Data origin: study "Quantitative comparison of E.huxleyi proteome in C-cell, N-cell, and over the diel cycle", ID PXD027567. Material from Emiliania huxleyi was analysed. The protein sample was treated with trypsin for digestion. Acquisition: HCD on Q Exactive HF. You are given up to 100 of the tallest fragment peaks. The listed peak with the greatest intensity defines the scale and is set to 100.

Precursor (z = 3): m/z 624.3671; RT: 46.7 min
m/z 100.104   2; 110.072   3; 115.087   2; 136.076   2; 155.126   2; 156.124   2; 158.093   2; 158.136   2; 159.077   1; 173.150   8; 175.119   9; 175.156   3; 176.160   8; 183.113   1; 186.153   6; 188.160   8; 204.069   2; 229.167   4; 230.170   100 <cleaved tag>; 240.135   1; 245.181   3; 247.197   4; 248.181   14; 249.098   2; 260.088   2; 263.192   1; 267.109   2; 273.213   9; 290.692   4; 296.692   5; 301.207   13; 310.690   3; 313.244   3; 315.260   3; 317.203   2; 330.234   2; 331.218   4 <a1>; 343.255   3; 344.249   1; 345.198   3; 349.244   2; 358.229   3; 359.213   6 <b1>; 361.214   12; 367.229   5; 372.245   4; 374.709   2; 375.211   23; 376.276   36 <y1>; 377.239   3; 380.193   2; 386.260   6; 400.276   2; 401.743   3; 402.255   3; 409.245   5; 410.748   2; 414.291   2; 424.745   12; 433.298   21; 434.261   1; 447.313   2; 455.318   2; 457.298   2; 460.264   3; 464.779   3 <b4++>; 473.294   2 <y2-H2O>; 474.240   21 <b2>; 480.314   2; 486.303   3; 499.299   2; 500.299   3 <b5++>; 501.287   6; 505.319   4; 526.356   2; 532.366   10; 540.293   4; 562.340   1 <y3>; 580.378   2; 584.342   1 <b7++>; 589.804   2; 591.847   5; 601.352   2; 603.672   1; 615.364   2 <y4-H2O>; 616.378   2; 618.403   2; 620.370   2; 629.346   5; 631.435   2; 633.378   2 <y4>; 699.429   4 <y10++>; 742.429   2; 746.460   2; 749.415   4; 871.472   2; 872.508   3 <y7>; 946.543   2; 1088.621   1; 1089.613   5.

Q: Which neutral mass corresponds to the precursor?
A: Neutral mass = 3 × (m/z − 1.00728) = 1870.079 Da.

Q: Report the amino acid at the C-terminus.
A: Lysine [K].

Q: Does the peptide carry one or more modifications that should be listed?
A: Yes, it is modified: a TMT 6/10/11-plex tag on the N-terminus, a TMT 6/10/11-plex tag on K4 and a TMT 6/10/11-plex tag on K12.

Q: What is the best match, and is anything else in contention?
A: [TMT6plex]-EDPK[TMT6plex]APAAAADK[TMT6plex] (confident)